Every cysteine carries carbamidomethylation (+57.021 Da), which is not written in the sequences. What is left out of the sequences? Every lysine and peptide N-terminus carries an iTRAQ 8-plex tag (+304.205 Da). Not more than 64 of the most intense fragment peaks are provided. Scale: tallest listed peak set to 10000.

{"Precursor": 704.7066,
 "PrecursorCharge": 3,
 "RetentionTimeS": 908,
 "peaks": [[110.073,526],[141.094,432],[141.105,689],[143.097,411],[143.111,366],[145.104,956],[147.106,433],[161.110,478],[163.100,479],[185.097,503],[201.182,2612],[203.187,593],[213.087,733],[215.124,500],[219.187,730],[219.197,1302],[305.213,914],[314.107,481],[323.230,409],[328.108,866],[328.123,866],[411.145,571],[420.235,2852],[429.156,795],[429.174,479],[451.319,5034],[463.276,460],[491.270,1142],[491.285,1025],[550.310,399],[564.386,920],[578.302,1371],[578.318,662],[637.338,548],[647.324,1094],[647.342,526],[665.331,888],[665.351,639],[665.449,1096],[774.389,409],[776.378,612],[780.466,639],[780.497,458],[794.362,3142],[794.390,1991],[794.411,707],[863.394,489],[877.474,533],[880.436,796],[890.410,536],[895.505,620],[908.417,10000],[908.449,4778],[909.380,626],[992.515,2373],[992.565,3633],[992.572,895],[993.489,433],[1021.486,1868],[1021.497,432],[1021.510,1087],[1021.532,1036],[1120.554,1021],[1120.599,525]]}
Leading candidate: DASSENIVPDDTIK (very high, 99%)
PTMs: only the fixed ones | Matched intensity: 48% | Backbone bonds with an ion: 12 of 13 | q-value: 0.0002 | Protein: dolichyl-diphosphooligosaccharide--protein glycotransferase (Ahy_B04g069046, A0A444ZBI0) | Residues: 576-589 | Taxon: Arachis hypogaea
Annotated peaks: internal-PD 213.09, tag ion 305.21, b1 420.24, y1 451.32, a2 463.28, b2 491.27, a3 550.31, b3 578.30, b4-18 647.32, b4 665.33, y3 665.45, b5-18 776.38, y4 780.47, b5 794.39, a6 880.44, b6-18 890.41, y5 895.51, b6 908.42, y6 992.57, b7 1021.51, b8 1120.60

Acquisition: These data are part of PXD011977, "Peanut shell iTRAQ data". Sampled organism(s): Arachis hypogaea. The sample: run type: fraction series; material: shell; extract: high-pH reversed-phase peptide fraction; itraq channels: mixed treatment conditions. Digestion was done with trypsin. Acquisition was done on TripleTOF 5600.